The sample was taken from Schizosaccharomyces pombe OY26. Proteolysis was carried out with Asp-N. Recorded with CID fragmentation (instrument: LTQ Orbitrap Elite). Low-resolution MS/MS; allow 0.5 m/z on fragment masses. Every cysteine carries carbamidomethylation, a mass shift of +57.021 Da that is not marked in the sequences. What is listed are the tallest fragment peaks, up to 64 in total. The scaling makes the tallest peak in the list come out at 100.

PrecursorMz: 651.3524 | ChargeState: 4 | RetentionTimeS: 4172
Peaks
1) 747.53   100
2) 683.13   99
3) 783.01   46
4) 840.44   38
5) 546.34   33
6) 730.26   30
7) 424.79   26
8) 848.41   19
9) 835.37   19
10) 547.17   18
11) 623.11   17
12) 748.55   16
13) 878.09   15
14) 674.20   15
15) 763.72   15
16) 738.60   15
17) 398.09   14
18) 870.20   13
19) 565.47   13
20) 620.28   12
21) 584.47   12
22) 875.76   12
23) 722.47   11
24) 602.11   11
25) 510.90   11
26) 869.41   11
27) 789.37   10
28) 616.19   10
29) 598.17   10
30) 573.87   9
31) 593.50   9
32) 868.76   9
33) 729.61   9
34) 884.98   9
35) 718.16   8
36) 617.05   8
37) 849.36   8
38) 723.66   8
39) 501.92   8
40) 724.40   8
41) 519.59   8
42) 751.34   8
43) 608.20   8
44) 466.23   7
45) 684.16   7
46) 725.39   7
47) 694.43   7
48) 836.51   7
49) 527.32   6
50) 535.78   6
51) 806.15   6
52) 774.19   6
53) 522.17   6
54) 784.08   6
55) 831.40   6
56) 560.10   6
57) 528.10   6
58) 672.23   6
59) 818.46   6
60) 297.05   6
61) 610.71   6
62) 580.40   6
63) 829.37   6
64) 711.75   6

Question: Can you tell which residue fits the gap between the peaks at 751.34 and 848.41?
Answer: The spacing of 97.07 matches proline (P), whose residue mass is 97.05.

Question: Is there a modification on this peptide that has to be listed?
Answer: No, nothing to report.

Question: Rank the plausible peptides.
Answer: EGQTPKVIANAEGTRTTPSVVAFTK (secure, 99%)

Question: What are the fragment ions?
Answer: y14²⁺ 747.53, y13²⁺ 683.13, y15²⁺ 783.01, y16²⁺ 840.44, y8²⁺ 424.79, y8 848.41, b8-H2O 835.37, b17²⁺ 878.09, y22³⁺ 763.72, b4-H2O 398.09, y5 565.47, b12²⁺ 620.28, y17²⁺ 875.76, b7-H2O 722.47, y8 iso1 849.36, y7 751.34, y4 466.23, b3-H2O 297.05

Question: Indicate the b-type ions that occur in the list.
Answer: b12 and b17.

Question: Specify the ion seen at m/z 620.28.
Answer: At m/z 620.28 the ion is b12²⁺, which denotes the first 12 residues (EGQTPKVIANAE), charge 2+.

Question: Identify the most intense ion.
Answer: Identity of m/z 747.53: y14²⁺ - the last 14 residues (EGTRTTPSVVAFTK), charge 2+.